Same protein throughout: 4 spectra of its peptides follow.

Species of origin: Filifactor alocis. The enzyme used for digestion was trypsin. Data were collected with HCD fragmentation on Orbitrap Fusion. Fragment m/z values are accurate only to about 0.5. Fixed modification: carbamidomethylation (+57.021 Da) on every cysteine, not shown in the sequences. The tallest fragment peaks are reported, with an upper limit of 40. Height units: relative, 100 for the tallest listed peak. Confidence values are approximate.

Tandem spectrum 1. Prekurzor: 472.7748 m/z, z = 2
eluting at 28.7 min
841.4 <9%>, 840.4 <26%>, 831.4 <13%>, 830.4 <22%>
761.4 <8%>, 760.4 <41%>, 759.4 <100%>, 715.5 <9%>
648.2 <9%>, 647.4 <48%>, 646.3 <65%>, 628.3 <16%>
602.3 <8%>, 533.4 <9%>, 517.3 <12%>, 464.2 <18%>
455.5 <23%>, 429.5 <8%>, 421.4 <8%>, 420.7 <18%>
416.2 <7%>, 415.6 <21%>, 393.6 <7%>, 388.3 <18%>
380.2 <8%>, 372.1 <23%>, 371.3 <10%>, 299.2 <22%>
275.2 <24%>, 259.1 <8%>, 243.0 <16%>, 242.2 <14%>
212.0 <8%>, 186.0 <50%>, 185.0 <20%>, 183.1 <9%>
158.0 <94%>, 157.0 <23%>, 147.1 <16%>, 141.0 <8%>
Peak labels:
y1 +K: 147.1
y2 +K: 275.2
y3 +L: 388.3
y4 +E: 517.3
y4(2+): 259.1
y5 +E: 646.3
y6 +L: 759.4
y6(2+): 380.2
y7 +A: 830.4
y7(2+): 416.2
b2 +NA: 186.0
b3 +L: 299.2
y5-H2O: 628.3
a2: 158.0
y3-NH3 or y6-H2O(2+): 371.3
y6+i: 760.4
y7+i: 831.4
Shortlist:
1. NALEELKK: 0.99

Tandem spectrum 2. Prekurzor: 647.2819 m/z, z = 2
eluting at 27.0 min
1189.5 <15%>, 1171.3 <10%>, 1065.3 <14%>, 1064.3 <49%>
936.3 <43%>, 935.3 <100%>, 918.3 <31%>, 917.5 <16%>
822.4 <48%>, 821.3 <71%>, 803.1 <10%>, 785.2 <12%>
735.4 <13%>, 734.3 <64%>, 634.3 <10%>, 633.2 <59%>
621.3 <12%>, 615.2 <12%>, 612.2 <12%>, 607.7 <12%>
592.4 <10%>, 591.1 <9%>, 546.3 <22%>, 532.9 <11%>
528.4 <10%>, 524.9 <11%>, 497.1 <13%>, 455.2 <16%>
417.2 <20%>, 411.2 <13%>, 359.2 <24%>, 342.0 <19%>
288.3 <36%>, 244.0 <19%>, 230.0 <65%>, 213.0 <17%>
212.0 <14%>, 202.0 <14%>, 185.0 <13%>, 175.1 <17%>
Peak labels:
y1 +R: 175.1
y2 +I: 288.3
y3 +E: 417.2
y4 +E: 546.3
y5 +S: 633.2
y6 +T: 734.3
y7 +S: 821.3
y7(2+): 411.2
y8 +N: 935.3
y9 +E: 1064.3
y9(2+): 532.9
b2 +DN: 230.0
y5-H2O: 615.2
y8-H2O: 917.5
y8-NH3: 918.3
b2-H2O: 212.0
b2-NH3: 213.0
b3-NH3: 342.0
b4-H2O: 455.2
a2: 202.0
y5+i: 634.3
y6+i: 735.4
y7+i: 822.4
y8+i: 936.3
y9+i: 1065.3
Shortlist:
1. DNENSTSEEIR: 0.99

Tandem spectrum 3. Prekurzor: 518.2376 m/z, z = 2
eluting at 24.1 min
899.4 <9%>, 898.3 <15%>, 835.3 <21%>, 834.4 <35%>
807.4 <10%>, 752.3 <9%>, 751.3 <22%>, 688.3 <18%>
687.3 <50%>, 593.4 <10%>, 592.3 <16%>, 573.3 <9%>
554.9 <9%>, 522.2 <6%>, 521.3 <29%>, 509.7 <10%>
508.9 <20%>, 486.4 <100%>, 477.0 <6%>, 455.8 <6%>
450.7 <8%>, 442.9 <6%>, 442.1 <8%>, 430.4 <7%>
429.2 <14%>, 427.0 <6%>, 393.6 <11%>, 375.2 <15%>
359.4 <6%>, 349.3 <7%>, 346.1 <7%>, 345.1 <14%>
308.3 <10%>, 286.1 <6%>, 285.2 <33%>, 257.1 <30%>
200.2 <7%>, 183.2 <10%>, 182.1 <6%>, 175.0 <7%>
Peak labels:
y1 +R: 175.0
y3 +LS: 375.2
y6 +NM[Oxidation]D: 751.3
y7 +F: 898.3
b2 +HF: 285.2
a2: 257.1
y6+i: 752.3
y7+i: 899.4
Shortlist:
1. HFNM[Oxidation]DLSR: 0.98

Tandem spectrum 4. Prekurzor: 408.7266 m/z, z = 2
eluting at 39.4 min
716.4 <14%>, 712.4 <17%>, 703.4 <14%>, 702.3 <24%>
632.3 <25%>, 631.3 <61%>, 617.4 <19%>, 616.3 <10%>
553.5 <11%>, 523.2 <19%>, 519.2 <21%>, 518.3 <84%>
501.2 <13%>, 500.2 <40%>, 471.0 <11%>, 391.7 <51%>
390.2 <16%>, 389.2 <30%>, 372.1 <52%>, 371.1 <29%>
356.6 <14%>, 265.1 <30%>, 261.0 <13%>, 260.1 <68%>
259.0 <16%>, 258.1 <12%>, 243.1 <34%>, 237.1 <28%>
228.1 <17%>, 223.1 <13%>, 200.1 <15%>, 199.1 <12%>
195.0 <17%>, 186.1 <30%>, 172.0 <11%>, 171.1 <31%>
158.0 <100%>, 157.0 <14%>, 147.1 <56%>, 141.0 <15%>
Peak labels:
y1 +K: 147.1
y2 +L: 260.1
y3 +E: 389.2
y4 +E: 518.3
y5 +L: 631.3
y6 +A: 702.3
b2 +NA: 186.1
y2-NH3: 243.1
y3-H2O: 371.1
a2: 158.0
y4+i: 519.2
y5+i: 632.3
y6+i: 703.4
Shortlist:
1. NALEELK: 0.99

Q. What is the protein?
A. Chaperone protein DnaK (dnaK, D6GR87).

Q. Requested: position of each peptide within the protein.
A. HFNMDLSR (267-274), NALEELK (539-545), NALEELKK (539-546), DNENSTSEEIR (549-559).

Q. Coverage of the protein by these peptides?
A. They account for 27 of the protein's 611 residues (4%).